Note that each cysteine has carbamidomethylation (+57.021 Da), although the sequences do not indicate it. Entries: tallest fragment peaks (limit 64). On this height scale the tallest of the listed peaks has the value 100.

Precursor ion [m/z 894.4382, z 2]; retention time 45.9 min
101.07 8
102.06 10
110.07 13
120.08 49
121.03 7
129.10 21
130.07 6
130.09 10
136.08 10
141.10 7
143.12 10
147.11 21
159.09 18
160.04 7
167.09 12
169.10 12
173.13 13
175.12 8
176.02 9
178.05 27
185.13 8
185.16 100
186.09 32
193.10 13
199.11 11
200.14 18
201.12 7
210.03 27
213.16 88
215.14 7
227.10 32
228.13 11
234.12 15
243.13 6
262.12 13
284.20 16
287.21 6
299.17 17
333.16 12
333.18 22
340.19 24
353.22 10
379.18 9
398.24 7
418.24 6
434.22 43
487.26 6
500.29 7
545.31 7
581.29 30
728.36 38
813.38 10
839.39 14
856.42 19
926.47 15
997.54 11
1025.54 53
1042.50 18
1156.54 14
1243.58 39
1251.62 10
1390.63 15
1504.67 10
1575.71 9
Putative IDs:
* VLANFSNWQFFTGEK [99%]
PTMs: none
Molecular formula: C85H118N20O23
Calculated mass: 1786.8679 Da
Precursor error: -3.4 ppm
Measured neutral mass: 1786.862 Da
Stretches of unproven order: V1-L2, G13-E14
Peak identities:
m/z 101.07: immonium Q
m/z 102.06: immonium E
m/z 120.08: immonium F
m/z 129.10: y1-H2O
m/z 130.09: y1-NH3
m/z 147.11: y1
m/z 159.09: immonium W
m/z 185.13: internal LA
m/z 185.16: a2
m/z 186.09: internal AN
m/z 213.16: b2
m/z 234.12: internal NF-CO
m/z 262.12: internal NF
m/z 284.20: b3
m/z 299.17: internal LAN
m/z 333.16: internal ANF
m/z 333.18: y3
m/z 398.24: b4
m/z 434.22: y4
m/z 545.31: b5
m/z 581.29: y5
m/z 728.36: y6
m/z 839.39: y7-NH3
m/z 856.42: y7
m/z 1042.50: y8
m/z 1156.54: y9
m/z 1243.58: y10
m/z 1390.63: y11
m/z 1504.67: y12
m/z 1575.71: y13

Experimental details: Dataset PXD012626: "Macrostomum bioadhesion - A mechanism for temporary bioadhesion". Derived from Macrostomum lignano. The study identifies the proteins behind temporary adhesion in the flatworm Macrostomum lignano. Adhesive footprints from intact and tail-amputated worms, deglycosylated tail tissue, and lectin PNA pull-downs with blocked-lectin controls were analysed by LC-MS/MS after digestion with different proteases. Sample conditions: strain: DV1; material: adhesive footprints. Digestion enzyme: trypsin. Spectra were acquired by HCD fragmentation; the instrument was Q Exactive.